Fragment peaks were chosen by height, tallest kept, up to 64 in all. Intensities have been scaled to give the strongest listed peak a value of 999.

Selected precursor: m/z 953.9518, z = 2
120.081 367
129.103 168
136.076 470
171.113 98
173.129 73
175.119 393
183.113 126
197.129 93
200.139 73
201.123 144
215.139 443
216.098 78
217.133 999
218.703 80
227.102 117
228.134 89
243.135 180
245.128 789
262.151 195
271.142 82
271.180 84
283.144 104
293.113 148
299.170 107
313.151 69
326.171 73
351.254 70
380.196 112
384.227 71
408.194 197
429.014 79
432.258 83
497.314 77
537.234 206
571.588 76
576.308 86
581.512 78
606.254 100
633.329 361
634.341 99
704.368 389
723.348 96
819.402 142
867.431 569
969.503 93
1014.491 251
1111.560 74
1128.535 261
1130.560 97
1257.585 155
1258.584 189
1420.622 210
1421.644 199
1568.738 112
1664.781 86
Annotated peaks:
y1: 175.119
y4: 432.258
y6: 576.308
y7: 633.329
y8: 704.368
y9: 867.431
y10: 1014.491
y11: 1128.535
y12: 1257.585
y13: 1420.622
y15: 1664.781
b2: 243.135
a2: 215.139
internal-TV-28: 173.129
internal-TV-18: 183.113
internal-TV: 201.123
internal-PF-28: 217.133
internal-PF: 245.128
internal-YE: 293.113
internal-PFY: 408.194
internal-PFYE: 537.234
immonium F: 120.081
immonium Y: 136.076
y12 M+1: 1258.584
Best candidate: ELPFYENFYAGGSGTVR (99%)
Modifications: none
Elemental formula: C88H123N21O27
Calculated mass: 1905.8897 Da
Cleavages seen: 11 of 16
Protein match: Outer membrane protein assembly factor BamA (yaeT, B4F262)
Location: 644-660
Taxon: Proteus mirabilis
Neutral mass: 1905.889 Da
Order taken from the database: E1-L2, P3-F4, G12-S13, G14-V16

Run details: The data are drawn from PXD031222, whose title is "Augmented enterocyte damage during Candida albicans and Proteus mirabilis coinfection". The study covers Candida albicans and Proteus mirabilis HI4320. Sample details: strain: HI4320; medium: KBM cell culture medium; treatment: none (unconditioned medium); time: 5 h. The digesting enzyme was trypsin. The mass spectrometer was Q Exactive HF.